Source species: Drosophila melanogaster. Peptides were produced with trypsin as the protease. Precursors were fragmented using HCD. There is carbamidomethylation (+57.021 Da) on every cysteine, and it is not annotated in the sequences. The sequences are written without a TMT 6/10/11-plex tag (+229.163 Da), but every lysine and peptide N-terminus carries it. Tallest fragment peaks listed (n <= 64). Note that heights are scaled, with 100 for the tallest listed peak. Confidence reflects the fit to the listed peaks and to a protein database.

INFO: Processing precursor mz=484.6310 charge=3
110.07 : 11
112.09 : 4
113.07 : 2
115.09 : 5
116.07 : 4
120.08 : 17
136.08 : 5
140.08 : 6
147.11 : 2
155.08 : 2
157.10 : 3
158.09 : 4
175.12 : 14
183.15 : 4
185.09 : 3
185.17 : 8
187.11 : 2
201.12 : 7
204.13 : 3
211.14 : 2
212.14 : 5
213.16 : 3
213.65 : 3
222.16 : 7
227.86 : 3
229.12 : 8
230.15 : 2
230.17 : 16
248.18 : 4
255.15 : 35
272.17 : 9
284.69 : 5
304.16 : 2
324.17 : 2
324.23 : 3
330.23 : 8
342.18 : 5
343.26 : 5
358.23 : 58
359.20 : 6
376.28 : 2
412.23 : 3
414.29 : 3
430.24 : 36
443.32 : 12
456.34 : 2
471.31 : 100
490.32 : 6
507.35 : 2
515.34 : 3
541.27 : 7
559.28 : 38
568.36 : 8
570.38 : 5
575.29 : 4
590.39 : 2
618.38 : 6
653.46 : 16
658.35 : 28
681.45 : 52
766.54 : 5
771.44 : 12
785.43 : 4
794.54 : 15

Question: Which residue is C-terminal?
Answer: Arginine, written R.

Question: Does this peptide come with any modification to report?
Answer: Modifications to report: none.

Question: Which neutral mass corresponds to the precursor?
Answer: Multiplying (m/z − 1.00728) by 3 gives a neutral mass of 1450.871 Da.

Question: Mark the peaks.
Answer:
mz,ion
175.12,y(1)
272.17,y(2)
359.20,y(3)
430.24,y(4)
559.28,y(5)
658.35,y(6)
771.44,y(7)
358.23,b(1)
471.31,b(2)
568.36,b(3)
681.45,b(4)
794.54,b(5)
158.09,y(1)-NH3
255.15,y(2)-NH3
342.18,y(3)-NH3
412.23,y(4)-H2O
541.27,y(5)-H2O
330.23,a(1)
443.32,a(2)
653.46,a(4)
766.54,a(5)
157.10,int SP-CO
183.15,int IP-CO
185.09,int SP
185.17,int LV-CO
201.12,int VE-CO
211.14,int IP
213.16,int LV
229.12,int VE
324.23,int IPL
112.09,imm(R-NH3)
230.17,tag ion

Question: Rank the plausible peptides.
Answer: QIPLLVEASPR [high]

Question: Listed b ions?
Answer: b1, b2, b3, b4 and b5.

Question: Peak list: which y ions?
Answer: y1, y2, y3, y4, y5, y6 and y7.

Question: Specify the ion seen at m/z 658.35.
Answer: m/z 658.35 is labelled y(6), which refers to the last 6 residues (VEASPR), charge 1+.

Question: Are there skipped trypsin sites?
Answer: There are none.